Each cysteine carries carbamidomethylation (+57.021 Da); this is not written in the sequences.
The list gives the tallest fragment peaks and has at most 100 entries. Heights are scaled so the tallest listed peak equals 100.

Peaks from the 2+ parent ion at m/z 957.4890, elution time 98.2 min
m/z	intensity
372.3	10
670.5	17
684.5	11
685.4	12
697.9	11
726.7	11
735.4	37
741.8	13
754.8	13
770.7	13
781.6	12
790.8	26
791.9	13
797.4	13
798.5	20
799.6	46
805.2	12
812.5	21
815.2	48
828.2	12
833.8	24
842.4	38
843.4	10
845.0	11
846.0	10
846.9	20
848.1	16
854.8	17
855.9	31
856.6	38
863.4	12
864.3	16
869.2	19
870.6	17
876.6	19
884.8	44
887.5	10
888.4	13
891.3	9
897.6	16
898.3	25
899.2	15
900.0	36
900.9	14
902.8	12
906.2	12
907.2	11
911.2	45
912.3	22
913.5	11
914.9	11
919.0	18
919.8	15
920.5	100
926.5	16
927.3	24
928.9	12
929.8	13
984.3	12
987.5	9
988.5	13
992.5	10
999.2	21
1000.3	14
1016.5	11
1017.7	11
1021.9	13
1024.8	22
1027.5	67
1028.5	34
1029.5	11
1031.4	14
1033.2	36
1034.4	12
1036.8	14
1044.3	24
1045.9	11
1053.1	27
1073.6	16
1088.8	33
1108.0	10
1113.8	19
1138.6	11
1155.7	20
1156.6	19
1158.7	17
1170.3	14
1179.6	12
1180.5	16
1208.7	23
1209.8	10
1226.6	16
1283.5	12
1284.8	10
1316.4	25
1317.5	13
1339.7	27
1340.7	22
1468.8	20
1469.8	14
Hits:
* DIAQGLHYEKALEELGAG (probable, 90%)
Modifications: none
Formula: C84H132N22O29
Calculated mass: 1912.9531 Da
Protein match: S-adenosylmethionine synthase (sam1, O60198)
Location: 103-120
Residues the ladder does not order: I2-H7, K10-A11, G16-G18
Assigned peaks:
735.4  b7
799.6  b14++
855.9  b15++
887.5  y9
898.3  b8
899.2  b8 isotope
900.0  y17++
1016.5  y10
1027.5  b9
1028.5  b9 isotope
1179.6  y11
1226.6  b11
1339.7  b12
1340.7  b12 isotope
1468.8  b13
1469.8  b13 isotope

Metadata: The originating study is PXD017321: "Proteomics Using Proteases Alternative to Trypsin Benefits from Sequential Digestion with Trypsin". The origin of the sample is Schizosaccharomyces pombe OY26. Recorded for this sample: strain: oy26; material: whole cell lysate; extract: in-gel digest with AspN. Protease: Asp-N. Precursors were fragmented using CID; instrument: LTQ Orbitrap Elite. The fragment scans are low resolution (about ±0.5 m/z).